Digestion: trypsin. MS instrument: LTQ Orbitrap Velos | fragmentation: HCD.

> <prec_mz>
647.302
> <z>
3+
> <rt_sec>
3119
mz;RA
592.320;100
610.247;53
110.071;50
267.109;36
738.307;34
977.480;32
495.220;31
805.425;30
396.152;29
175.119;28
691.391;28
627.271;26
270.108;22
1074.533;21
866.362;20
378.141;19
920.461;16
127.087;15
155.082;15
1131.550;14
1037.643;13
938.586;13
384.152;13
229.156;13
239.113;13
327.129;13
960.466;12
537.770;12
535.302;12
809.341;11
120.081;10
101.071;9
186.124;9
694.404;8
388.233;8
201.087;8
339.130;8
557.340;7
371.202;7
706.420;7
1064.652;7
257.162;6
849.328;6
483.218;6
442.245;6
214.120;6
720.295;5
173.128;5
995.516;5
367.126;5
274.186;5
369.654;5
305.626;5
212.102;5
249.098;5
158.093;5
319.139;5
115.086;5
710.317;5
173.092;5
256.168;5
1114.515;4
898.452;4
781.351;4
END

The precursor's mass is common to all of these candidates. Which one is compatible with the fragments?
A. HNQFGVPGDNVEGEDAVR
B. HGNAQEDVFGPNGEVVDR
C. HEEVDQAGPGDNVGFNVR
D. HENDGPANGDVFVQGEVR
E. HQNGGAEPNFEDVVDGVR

C, that is, HEEVDQAGPGDNVGFNVR. Compare the matched b and y ions: 2 for A, 2 for B, 21 for C, 4 for D and 2 for E.

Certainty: 99%
Fragment annotation: {"101.071": "imm. Q", "110.071": "imm. H", "120.081": "imm. F", "127.087": "internal-GP-CO", "155.082": "internal-GP", "158.093": "y1-NH3", "175.119": "y1", "186.124": "internal-NV-CO", "212.102": "internal-GPG", "214.120": "internal-NV", "239.113": "a2", "249.098": "b2-H2O", "257.162": "y2-NH3", "267.109": "b2", "270.108": "internal-PGD", "274.186": "y2", "305.626": "b5^2", "319.139": "internal-GFN", "327.129": "internal-GPGD", "369.654": "b6^2", "371.202": "y3-NH3", "378.141": "b3-H2O", "384.152": "internal-PGDN", "388.233": "y3", "396.152": "b3", "483.218": "internal-PGDNV", "495.220": "b4", "535.302": "y4", "537.770": "y10^2", "592.320": "y5", "610.247": "b5", "691.391": "y6", "720.295": "b6-H2O", "738.307": "b6", "781.351": "a7", "805.425": "y7", "809.341": "b7", "849.328": "b8-NH3", "866.362": "b8", "920.461": "y8", "977.480": "y9", "1074.533": "y10", "1114.515": "y11-NH3", "1131.550": "y11"}